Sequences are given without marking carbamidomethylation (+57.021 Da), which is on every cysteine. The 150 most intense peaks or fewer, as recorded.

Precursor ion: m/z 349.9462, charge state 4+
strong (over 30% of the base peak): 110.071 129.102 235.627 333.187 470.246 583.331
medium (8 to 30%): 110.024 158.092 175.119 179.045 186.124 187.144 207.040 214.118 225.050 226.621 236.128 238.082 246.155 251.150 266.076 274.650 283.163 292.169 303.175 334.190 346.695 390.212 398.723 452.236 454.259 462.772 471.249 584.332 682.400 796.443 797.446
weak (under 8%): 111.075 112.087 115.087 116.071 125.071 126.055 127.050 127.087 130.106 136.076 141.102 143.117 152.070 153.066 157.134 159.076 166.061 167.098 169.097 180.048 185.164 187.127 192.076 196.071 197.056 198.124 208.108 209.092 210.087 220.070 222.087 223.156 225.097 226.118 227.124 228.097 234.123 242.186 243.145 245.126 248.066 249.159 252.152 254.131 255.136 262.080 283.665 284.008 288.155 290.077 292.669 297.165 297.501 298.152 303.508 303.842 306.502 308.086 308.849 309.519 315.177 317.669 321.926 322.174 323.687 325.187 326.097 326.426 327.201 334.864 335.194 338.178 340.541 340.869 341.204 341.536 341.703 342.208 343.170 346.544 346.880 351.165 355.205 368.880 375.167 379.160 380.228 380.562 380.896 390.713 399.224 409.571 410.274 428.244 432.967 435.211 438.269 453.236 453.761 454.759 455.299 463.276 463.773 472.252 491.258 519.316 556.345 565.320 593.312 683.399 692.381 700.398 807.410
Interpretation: PMMIKNVLHSAR [90%]
Monoisotopic mass: 1395.7479 Da
Precursor mass error: +5.6 ppm
Explained intensity: 63%
Backbone bonds with an ion: 9 of 11
Source protein: Fumarate hydratase, mitochondrial (FH, P07954)
Residues: 410-421
Species: Homo sapiens
Precursor neutral mass: 1395.756 Da
Stretches of unproven order: P1-M3
Marked peaks: y1 at 175.119, y2 at 246.155, y3 at 333.187, y3++ at 167.098, y4 at 470.246, y4++ at 235.627, y5 at 583.331, y5++ at 292.169, y6 at 682.400, y6++ at 341.703, y7 at 796.443, y7++ at 398.723, y8++ at 462.772, y8+++ at 308.849, y9++ at 519.316, y9+++ at 346.544, y1-NH3 at 158.092, y3-H2O at 315.177, y4-H2O at 452.236, y4-H2O++ at 226.621, y5-H2O at 565.320, y5-H2O++ at 283.163, y7-NH3++ at 390.212, y8-H2O++ at 453.761, y8-NH3++ at 454.259, SA internal at 159.076, NV-CO internal at 186.124, NV internal at 214.118, LH-CO internal at 223.156, HS internal at 225.097, IK internal at 242.186, KN internal at 243.145, LH internal at 251.150, NVL internal at 327.201, IKNV internal at 455.299, imm. H at 110.071, imm. R-NH3 at 112.087, imm. H M+1 at 111.075, NV-CO internal M+1 at 187.127, y4-H2O++ M+1 at 227.124, y4++ M+1 at 236.128, LH internal M+1 at 252.152, y5-H2O++ M+1 at 283.665, y5++ M+1 at 292.669, y3 M+1 at 334.190, y3 M+2 at 335.194, y6++ M+1 at 342.208, y9+++ M+1 at 346.880, y7-NH3++ M+1 at 390.713, y7++ M+1 at 399.224, y4-H2O M+1 at 453.236, y8-NH3++ M+1 at 454.759, y8++ M+1 at 463.276, y8++ M+2 at 463.773, y4 M+1 at 471.249, y4 M+2 at 472.252, y5 M+1 at 584.332, y6 M+1 at 683.399, y7 M+1 at 797.446

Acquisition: Sample origin: Homo sapiens. Digestion enzyme: trypsin. Dissociation method: HCD.